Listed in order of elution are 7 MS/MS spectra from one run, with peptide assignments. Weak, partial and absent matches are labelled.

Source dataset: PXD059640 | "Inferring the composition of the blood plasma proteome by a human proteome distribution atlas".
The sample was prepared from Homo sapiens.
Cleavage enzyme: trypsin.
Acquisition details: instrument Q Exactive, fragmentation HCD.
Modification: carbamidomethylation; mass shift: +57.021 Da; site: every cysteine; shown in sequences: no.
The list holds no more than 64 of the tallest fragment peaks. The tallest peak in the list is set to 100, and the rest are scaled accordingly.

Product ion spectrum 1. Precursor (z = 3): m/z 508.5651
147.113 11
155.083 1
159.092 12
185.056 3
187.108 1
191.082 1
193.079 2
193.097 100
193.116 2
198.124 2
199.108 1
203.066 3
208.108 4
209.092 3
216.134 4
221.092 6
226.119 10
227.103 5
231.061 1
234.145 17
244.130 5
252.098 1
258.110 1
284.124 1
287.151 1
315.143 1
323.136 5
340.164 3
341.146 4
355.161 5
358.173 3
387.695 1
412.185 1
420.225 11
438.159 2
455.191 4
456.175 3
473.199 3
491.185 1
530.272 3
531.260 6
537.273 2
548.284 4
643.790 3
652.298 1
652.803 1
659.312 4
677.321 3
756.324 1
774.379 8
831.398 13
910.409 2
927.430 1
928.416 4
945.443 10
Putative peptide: GYDDKNGPEQWSK (prob. 99%)
Peak identities: y1 = 147.11, y2 = 234.15, y3 = 420.23, y4 = 548.28, y5 = 677.32, y6 = 774.38, y6^2+ = 387.70, y7 = 831.40, y8 = 945.44, y9^2+ = 537.27, y11^2+ = 652.30, b2 = 221.09, y2-H2O = 216.13, y4-H2O = 530.27, y4-NH3 = 531.26, y5-H2O = 659.31, y8-H2O = 927.43, y8-NH3 = 928.42, y11-NH3^2+ = 643.79, a2 = 193.10, int(GP) = 155.08, int(PE-CO) = 199.11, int(DD-CO) = 203.07, int(PE-H2O) = 209.09, int(PE) = 227.10, int(DD) = 231.06, int(DK) = 244.13, int(EQ) = 258.11, int(GPE) = 284.12, int(QW-CO) = 287.15, int(QW) = 315.14, int(PEQ) = 355.16, int(DKN) = 358.17, int(GPEQ) = 412.19, int(DDKN) = 473.20, immonium W = 159.09, y11^2+ isotope = 652.80

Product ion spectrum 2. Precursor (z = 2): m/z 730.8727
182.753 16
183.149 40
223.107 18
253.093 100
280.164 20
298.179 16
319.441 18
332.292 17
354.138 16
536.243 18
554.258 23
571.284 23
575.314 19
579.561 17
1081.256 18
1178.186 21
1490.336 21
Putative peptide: HDTSLKPISVSYN (prob. 75%)
Peak identities: b2 = 253.09, b3 = 354.14, b5 = 554.26, b5-H2O = 536.24, int(PIS-H2O) = 280.16, int(PIS) = 298.18

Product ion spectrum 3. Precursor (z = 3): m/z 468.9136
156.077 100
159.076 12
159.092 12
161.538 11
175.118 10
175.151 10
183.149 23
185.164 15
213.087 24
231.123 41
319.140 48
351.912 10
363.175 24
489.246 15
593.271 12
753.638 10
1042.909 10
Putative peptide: DKHPDLPLAVYH (prob. 90%)
Peak identities: y1 = 156.08, y2 = 319.14, y4 = 489.25, b5 = 593.27, b3-H2O = 363.18, int(PD) = 213.09

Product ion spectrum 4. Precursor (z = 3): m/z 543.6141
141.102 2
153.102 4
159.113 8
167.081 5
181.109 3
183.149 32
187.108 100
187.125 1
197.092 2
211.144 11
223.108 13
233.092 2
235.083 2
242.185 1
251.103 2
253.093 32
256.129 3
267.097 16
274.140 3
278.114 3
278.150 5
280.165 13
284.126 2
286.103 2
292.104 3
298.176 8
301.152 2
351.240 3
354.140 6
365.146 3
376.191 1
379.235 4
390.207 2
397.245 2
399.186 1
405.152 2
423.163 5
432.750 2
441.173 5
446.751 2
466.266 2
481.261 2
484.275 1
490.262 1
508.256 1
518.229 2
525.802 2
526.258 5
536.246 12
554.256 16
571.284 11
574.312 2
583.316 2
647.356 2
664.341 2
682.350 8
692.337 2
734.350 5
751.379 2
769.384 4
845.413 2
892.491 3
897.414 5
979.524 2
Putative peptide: HDTSLKPISVSYNPA (prob. 99%)
Peak identities: y2 = 187.11, y3 = 301.15, b2 = 253.09, b3 = 354.14, b4 = 441.17, b5 = 554.26, b6 = 682.35, b7^2+ = 390.21, b8 = 892.49, b8^2+ = 446.75, b9 = 979.52, b9^2+ = 490.26, b11^2+ = 583.32, y3-NH3 = 284.13, b2-H2O = 235.08, b4-H2O = 423.16, b5-H2O = 536.25, b6-H2O = 664.34, b9-H2O^2+ = 481.26, b11-H2O^2+ = 574.31, a5 = 526.26, int(PI-CO) = 183.15, int(PI) = 211.14, int(SY-CO) = 223.11, int(SY-H2O) = 233.09, int(LK) = 242.19, int(SY) = 251.10, int(SVS-H2O) = 256.13, int(SVS) = 274.14, int(YN) = 278.11, int(PIS-H2O) = 280.17, int(PIS) = 298.18, int(SYN) = 365.15, int(PISV) = 397.25, int(PISVS) = 484.28

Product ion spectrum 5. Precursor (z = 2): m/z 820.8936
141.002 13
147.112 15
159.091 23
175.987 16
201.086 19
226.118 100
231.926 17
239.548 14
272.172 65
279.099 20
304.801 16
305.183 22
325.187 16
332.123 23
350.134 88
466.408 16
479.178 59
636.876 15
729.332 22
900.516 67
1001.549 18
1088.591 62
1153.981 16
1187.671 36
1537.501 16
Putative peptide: [Formyl]-YSAELHVAHWNSAK (prob. 35%)
Peak identities: y1 = 147.11, y3 = 305.18, b2 = 279.10, b3 = 350.13, b4 = 479.18, b3-H2O = 332.12, immonium W = 159.09

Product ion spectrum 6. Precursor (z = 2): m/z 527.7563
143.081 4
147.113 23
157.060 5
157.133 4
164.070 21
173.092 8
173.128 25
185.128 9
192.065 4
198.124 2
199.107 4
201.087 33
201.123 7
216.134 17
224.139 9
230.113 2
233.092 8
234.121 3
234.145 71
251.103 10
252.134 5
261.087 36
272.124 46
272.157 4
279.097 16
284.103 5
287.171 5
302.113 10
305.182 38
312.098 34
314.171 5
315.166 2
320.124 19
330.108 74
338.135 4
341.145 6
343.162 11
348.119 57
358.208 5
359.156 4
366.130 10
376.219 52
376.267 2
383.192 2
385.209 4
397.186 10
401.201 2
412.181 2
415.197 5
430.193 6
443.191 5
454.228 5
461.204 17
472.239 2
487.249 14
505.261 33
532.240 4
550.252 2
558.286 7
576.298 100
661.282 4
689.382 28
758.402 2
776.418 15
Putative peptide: [Formyl]-YSSLAEAASK (prob. 90%)
Peak identities: y1 = 147.11, y2 = 234.15, y3 = 305.18, y4 = 376.22, y5 = 505.26, y6 = 576.30, y7 = 689.38, y8 = 776.42, b1 = 192.07, b2 = 279.10, b3 = 366.13, b5 = 550.25, y2-H2O = 216.13, y3-H2O = 287.17, y4-H2O = 358.21, y5-H2O = 487.25, y6-H2O = 558.29, y8-H2O = 758.40, b2-H2O = 261.09, b3-H2O = 348.12, b4-H2O = 461.20, b5-H2O = 532.24, b6-H2O = 661.28, a1 = 164.07, a2 = 251.10, a3 = 338.14, int(AA) = 143.08, int(LA-CO) = 157.13, int(AE-CO) = 173.09, int(SL-CO) = 173.13, int(LA) = 185.13, int(AE) = 201.09, int(SL) = 201.12, int(AAS) = 230.11, int(AEA) = 272.12, int(LAE) = 314.17, int(AEAA) = 343.16, int(EAAS) = 359.16, int(LAEA) = 385.21, int(SLAE) = 401.20

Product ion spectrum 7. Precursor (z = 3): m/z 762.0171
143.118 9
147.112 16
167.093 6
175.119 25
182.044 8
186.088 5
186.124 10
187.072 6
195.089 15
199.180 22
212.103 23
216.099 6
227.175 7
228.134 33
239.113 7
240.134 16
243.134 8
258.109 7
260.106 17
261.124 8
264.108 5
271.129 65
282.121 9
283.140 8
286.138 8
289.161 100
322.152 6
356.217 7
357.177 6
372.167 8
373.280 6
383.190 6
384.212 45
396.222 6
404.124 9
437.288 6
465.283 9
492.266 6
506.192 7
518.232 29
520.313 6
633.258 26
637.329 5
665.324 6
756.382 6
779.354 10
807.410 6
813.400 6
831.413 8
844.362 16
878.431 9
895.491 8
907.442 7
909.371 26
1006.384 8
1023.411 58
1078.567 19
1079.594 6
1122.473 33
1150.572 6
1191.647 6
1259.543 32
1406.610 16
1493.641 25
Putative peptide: [Formyl]-EIINVGHSFHVNFEDNDNR (prob. 90%)
Peak identities: y1 = 175.12, y2 = 289.16, y4 = 518.23, y5 = 633.26, y7 = 909.37, y8 = 1023.41, y9 = 1122.47, y10 = 1259.54, y11 = 1406.61, y12 = 1493.64, y14^2+ = 844.36, b2 = 271.13, b3 = 384.21, b8 = 878.43, y8-NH3 = 1006.38, a2 = 243.13, a3 = 356.22, int(GH-CO) = 167.09, int(GH) = 195.09, int(II-CO) = 199.18, int(II) = 227.18, int(IN) = 228.13, int(GHS-H2O) = 264.11, int(GHS) = 282.12, int(HSF) = 372.17